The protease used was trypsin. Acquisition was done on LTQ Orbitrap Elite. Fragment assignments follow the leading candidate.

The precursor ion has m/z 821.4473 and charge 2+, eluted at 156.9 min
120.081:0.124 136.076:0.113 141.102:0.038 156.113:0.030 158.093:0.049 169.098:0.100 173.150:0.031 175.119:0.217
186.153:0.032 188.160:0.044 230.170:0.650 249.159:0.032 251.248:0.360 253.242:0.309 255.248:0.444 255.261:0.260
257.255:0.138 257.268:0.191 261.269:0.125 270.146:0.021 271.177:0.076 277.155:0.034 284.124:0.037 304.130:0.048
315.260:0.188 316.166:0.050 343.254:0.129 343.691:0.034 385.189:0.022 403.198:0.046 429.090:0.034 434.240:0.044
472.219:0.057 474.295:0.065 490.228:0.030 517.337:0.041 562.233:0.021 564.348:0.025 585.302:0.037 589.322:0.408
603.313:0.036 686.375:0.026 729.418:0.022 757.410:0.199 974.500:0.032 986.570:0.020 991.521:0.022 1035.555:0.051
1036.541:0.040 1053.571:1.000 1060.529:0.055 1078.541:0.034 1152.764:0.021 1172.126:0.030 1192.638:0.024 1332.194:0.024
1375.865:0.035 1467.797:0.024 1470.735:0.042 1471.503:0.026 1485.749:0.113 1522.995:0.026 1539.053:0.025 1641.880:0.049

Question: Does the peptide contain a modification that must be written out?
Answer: The answer is yes: a TMT 6/10/11-plex tag on the N-terminus.

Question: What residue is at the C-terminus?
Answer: Arginine (R).

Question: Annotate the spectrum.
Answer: 120.081 is imm(F), 136.076 is imm(Y), 141.102 is int(PA-CO), 158.093 is y1-NH3, 169.098 is int(PA), 175.119 is y1, 230.170 is whole tag, 249.159 is int(LY-CO), 271.177 is y2-NH3, 277.155 is int(LY), 284.124 is int(DPA), 315.260 is a1, 316.166 is int(PAF), 343.254 is b1, 403.198 is int(PAFS), 434.240 is y3-NH3, 474.295 is b2, 490.228 is int(PAFSS), 564.348 is y4, 589.322 is b3, 603.313 is int(PAFSSL), 686.375 is b4, 729.418 is a5, 757.410 is b5, 991.521 is b7, 1035.555 is y9-H2O, 1036.541 is y9-NH3, 1053.571 is y9, 1060.529 is b8-H2O, 1078.541 is b8, 1641.880 is p

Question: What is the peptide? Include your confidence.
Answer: (tmt)-IMDPAFSSLYLR (secure)

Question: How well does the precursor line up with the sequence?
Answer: The calculated m/z comes out at 821.4472, for an error of +0.1 ppm.

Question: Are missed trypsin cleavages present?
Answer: No missed sites.

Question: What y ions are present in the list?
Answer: y1, y4 and y9.